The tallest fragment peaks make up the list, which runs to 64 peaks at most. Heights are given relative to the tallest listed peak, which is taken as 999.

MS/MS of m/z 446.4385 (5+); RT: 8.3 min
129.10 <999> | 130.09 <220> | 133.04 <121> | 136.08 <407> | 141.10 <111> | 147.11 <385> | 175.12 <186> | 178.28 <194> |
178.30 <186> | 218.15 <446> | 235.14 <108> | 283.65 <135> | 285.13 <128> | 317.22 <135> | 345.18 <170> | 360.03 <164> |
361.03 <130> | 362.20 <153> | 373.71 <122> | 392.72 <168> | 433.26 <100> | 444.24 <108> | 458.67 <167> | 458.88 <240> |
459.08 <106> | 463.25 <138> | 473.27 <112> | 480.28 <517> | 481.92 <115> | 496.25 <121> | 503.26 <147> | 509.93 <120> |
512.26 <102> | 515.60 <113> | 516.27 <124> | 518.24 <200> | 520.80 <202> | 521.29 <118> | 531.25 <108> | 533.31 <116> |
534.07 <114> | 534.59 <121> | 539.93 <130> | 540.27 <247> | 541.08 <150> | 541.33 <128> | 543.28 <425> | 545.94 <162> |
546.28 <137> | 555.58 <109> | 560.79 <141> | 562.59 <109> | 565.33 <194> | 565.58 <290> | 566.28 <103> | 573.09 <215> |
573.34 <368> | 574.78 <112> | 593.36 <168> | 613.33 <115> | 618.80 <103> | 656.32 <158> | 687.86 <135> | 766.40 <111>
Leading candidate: KTDKQPAQRPSHC[+57.0215]TIYVAK
Probability: 0.99
Monoisotopic mass: 2227.1532 Da; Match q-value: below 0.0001; From protein: Leucine--tRNA ligase, cytoplasmic (Lars1, Q8BMJ2); Organism: Mus musculus; Order taken from the database: K1-D3, P6-S11
Marked peaks: y1-H2O = 129.10; y1-NH3 = 130.09; C(cam) immonium = 133.04; Y immonium = 136.08; y1 = 147.11; y2 = 218.15; y3 = 317.22; b3 = 345.18; y4-NH3 = 463.25; b4 = 473.27; y4 = 480.28; y8(2+) = 496.25; b13(3+) = 512.26; y9-NH3(2+) = 531.25; y14(3+) = 543.28; b14(3+) = 545.94; y5 = 593.36; b12(2+) = 687.86

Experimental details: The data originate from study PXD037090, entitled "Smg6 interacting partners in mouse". Taxon: Mus musculus. Proteolysis: trypsin. MS2 spectra: HCD, acquired on LTQ Orbitrap Elite.